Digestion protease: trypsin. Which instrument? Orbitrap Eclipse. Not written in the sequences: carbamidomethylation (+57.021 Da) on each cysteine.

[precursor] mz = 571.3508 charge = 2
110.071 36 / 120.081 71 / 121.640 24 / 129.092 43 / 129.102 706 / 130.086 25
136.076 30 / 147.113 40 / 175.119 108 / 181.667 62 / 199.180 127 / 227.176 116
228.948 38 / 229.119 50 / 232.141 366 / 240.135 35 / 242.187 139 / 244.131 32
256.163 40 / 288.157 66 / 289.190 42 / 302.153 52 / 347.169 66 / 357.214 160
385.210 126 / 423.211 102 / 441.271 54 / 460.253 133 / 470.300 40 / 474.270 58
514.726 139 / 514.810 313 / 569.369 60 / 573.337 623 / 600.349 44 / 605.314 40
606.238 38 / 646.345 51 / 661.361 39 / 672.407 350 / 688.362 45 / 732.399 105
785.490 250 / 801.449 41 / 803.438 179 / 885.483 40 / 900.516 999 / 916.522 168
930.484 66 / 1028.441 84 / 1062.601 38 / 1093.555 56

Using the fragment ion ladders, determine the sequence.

The 2+ precursor at m/z 571.3508 corresponds to a neutral mass of 1140.687 Da.

y series from the C-terminal end, starting value H2O + H+ (19.018):
y1 175.119: +156.101 = R
y2 232.141: +57.022 = G
y3 347.169: +115.028 = D
y4 460.253: +113.084 = L/I
y5 573.337: +113.084 = L/I
y6 672.407: +99.070 = V
y7 785.490: +113.083 = L/I
y8 900.516: +115.026 = D
Remainder from the last y ion to MH+: 241.18 = a mass that would fit K + L/I

In the b series, reading runs from the N-terminus and begins at a proton (1.007):
b2 242.187: +241.180 = a mass that would fit K + L/I
b3 357.214: +115.027 = D
b4 470.300: +113.086 = L/I
b5 569.369: +99.069 = V

From these steps alone: {241.180}DLVLLDGR. L stands for leucine or isoleucine, which have the same mass.

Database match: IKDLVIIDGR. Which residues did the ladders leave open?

IK accounts for the 241.180 gap (calc. 241.179).
Whole peptide: calculated 1140.687 Da, measured 1140.687.

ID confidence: confident, 99%
Fragment assignments: y1 +R (175.119); y2 +G (232.141); y3 +D (347.169); y4 +I (460.253); y5 +I (573.337); y6 +V (672.407); y7 +L (785.490); y8 +D (900.516); y9^2+ +K (514.810); b2 +IK (242.187); b3 +D (357.214); b4 +L (470.300); b5 +V (569.369); int II-CO (199.180); int II (227.176); int DL (229.119); int KD (244.131); int DLVI (441.271)